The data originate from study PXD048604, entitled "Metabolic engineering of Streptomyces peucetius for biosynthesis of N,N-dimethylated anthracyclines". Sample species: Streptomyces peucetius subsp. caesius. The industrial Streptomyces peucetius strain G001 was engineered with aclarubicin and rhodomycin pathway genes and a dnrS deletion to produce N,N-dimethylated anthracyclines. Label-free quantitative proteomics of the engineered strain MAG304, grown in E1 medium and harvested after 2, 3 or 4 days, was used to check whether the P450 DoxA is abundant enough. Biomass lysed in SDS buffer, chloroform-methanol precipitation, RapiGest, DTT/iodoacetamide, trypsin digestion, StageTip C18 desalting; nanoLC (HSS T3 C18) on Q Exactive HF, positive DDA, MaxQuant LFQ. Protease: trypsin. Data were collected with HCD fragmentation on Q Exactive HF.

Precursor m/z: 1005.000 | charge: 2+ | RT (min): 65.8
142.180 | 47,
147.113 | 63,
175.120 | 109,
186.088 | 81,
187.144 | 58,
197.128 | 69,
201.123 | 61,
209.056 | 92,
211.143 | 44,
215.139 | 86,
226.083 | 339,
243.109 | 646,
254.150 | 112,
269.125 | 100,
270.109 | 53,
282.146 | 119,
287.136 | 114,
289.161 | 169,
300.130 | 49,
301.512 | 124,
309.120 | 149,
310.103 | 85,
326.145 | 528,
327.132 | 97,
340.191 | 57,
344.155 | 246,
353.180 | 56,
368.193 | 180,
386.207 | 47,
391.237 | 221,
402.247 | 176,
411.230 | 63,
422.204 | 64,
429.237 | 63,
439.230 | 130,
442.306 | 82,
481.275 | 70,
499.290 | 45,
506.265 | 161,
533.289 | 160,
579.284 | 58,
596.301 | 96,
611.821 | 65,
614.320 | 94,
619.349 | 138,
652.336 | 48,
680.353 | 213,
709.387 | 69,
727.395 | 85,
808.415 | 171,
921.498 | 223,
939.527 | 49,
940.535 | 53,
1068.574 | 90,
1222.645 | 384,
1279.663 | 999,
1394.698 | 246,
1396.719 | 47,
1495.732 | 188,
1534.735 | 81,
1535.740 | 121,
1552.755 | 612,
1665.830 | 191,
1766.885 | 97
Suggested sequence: NQTLGTDGPGFLQFMLNR - secure
Formula: C88H137N25O27S
Calculated mass: 2007.9836 Da
Intensity explained: 68%
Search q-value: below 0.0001
Order not shown by the fragments: N1-Q2, P9-G10
Matched peaks: 175.120 is y1; 187.144 is int TL-CO; 197.128 is int TL-H2O; 215.139 is int TL; 226.083 is b2-NH3; 243.109 is b2; 270.109 is int DGP; 289.161 is y2; 326.145 is b3-H2O; 327.132 is b3-NH3; 344.155 is b3; 402.247 is y3; 439.230 is b4-H2O; 533.289 is y4; 611.821 is y10 2+; 680.353 is y5; 808.415 is y6; 921.498 is y7; 1068.574 is y8; 1222.645 is y10; 1279.663 is y11; 1394.698 is y12; 1495.732 is y13; 1534.735 is y14-H2O; 1535.740 is y14-NH3; 1552.755 is y14; 1665.830 is y15; 1766.885 is y16